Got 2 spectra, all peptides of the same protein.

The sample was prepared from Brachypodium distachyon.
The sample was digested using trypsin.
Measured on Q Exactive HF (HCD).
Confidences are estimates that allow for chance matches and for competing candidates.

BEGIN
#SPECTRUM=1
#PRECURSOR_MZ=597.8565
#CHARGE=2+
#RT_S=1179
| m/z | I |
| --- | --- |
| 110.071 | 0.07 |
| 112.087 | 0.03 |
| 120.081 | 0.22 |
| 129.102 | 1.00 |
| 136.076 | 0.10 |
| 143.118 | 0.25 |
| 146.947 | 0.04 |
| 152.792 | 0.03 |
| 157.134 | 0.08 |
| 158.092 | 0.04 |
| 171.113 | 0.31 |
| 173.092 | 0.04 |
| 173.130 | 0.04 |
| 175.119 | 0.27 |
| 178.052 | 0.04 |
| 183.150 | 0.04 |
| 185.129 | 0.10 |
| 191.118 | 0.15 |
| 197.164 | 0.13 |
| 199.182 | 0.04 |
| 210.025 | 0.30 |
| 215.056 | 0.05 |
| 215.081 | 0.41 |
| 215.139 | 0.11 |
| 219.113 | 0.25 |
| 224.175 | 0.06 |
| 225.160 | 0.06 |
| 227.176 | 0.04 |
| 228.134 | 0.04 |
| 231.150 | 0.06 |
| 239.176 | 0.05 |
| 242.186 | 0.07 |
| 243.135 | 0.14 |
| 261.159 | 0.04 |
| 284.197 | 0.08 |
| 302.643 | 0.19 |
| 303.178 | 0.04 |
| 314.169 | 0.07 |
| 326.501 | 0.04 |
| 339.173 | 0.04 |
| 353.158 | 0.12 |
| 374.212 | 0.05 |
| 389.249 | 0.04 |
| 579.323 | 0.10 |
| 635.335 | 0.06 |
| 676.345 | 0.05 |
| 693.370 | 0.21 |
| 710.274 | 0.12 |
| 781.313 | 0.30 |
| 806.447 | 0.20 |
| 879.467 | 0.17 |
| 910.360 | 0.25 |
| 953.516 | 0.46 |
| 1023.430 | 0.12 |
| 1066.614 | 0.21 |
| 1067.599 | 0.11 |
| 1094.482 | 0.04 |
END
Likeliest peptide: KLFLNYIQR
Assignment confidence: confident, 99%
Fragment matches:
953.516 y7
175.119 y1
120.081 Imm-F
693.370 y5
1066.614 y8
806.447 y6
579.323 y4
136.076 Imm-Y
242.186 b2
224.175 b2-H2O
225.160 b2-NH3
676.345 y5-NH3
389.249 b3
158.092 y1-NH3
303.178 y2
112.087 Imm-R-NH3

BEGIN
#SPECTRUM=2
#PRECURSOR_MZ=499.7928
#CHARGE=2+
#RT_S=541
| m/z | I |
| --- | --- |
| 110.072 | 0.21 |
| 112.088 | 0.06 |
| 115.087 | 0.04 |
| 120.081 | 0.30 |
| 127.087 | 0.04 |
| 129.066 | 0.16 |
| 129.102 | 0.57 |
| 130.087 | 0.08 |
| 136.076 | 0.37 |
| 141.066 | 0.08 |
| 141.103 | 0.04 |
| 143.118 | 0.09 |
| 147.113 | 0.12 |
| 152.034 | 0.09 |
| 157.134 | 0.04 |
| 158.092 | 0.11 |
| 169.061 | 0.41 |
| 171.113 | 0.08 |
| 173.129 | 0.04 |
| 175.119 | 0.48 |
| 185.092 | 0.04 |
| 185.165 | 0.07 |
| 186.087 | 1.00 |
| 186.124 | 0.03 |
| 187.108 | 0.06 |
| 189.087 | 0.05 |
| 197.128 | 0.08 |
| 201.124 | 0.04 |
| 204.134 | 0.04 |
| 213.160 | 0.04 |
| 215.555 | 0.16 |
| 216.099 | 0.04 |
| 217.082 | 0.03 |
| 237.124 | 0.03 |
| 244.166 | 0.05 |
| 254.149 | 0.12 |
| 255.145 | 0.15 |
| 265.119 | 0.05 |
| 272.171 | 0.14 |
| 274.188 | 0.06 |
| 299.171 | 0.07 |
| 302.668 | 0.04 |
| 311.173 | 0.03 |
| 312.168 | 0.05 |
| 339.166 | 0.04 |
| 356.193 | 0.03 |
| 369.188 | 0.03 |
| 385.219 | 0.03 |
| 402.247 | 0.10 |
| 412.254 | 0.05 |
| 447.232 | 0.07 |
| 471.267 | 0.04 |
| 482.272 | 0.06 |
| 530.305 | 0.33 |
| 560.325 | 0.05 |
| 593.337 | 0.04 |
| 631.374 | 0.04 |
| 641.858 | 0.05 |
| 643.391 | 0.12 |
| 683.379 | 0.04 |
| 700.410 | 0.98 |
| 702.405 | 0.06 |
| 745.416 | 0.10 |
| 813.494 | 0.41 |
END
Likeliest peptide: GQIGIQQVR
Assignment confidence: confident, 99%
Fragment matches:
186.087 b2
700.410 y6
175.119 y1
813.494 y7
169.061 b2-NH3
530.305 y4
643.391 y5
158.092 a2
402.247 y3
143.118 internal IG-CO
171.113 internal IG
299.171 b3
112.088 Imm-R-NH3
274.188 y2
412.254 internal QIGI
339.166 b4-NH3
683.379 y6-NH3
385.219 y3-NH3
356.193 b4

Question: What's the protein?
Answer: Chloroplast inner envelope protein (LOC104583675, A0A2K2D022).

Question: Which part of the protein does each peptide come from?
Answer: KLFLNYIQR (753-761), GQIGIQQVR (984-992).

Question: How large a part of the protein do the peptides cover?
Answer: The covered part amounts to 18 of 1163 residues (2%).